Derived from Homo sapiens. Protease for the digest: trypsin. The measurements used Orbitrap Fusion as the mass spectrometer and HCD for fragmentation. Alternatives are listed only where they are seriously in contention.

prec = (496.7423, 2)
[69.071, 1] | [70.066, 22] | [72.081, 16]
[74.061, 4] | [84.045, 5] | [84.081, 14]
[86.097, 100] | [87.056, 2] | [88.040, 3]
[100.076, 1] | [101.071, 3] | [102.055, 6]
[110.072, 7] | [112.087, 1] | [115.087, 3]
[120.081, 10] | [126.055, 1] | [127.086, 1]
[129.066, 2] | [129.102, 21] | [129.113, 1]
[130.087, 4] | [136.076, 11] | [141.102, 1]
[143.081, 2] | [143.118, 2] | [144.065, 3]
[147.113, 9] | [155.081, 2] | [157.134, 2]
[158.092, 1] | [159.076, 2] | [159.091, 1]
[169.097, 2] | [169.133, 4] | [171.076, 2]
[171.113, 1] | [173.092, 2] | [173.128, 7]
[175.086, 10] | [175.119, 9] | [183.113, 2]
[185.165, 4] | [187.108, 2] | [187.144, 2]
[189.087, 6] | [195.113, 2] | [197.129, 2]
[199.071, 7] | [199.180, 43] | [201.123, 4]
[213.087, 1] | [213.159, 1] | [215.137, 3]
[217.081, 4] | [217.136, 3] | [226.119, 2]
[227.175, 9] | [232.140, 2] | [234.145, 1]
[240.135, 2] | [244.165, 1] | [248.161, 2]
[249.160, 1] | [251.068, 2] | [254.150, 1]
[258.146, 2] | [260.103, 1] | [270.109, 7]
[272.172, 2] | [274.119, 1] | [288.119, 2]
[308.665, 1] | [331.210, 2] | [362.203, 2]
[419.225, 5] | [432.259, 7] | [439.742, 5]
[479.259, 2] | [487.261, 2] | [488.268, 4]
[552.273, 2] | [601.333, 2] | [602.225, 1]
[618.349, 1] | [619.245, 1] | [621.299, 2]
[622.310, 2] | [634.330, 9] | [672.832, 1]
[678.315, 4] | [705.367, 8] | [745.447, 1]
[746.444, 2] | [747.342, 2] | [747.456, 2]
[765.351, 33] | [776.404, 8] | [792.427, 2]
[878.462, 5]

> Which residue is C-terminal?
It is arginine (R).

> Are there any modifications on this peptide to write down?
Yes, the peptide has oxidation on W5.

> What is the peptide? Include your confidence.
DTAAW(+15.99)TVGR
Match probability: 90%

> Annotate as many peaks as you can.
y(1) = 175.119, y(2) = 232.140, y(3) = 331.210, y(4) = 432.259, y(5) = 634.330, y(6) = 705.367, y(7) = 776.404, b(2) = 217.081, b(3) = 288.119, y(1)-NH3 = 158.092, y(5)-H2O++ = 308.665, b(2)-H2O = 199.071, b(3)-H2O = 270.109, a(1) = 88.040, a(2) = 189.087, V immonium = 72.081, T immonium = 74.061, R-NH3 immonium = 112.087, R immonium = 129.113, W immonium = 159.091

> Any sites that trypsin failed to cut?
Missed sites: 0.

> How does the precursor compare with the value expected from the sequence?
The m/z should be 496.7434 in theory, so the error is -2.3 ppm.

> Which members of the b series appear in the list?
b2 and b3.

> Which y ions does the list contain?
y1, y2, y3, y4, y5, y6 and y7.